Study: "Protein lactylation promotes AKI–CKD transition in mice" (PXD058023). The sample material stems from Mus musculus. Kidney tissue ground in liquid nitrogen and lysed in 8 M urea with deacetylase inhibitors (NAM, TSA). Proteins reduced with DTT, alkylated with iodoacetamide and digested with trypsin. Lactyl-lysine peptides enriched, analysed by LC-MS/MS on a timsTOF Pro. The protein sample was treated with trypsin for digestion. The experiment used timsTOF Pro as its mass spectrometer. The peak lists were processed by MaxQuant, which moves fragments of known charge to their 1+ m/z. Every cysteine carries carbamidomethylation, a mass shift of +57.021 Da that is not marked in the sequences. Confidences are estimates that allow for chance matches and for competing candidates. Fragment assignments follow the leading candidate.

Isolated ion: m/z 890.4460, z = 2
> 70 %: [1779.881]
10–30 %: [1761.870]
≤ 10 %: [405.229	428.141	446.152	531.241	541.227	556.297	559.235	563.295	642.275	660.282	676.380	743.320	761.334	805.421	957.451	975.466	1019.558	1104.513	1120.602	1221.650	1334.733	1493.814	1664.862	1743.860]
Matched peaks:
y_3 405.229
b_5-H2O 428.141
b_5 446.152
a_6 531.241
b_6-H2O 541.227
b_6 559.235
y_5 563.295
b_7-H2O 642.275
b_7 660.282
y_6 676.380
b_8-H2O 743.320
b_8 761.334
y_7 805.421
b_9-H2O 957.451
b_9 975.466
y_8 1019.558
b_10 1104.513
y_9 1120.602
y_10 1221.650
y_11 1334.733
y_15 1664.862
precursor 1779.881
Putative IDs:
  DGDGTITTK(hib)ELGTVMR 90%
Error: +3.0 ppm
Explained intensity: 90%
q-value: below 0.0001
Order not shown by the fragments: G2-T5, G12-T13, V14-R16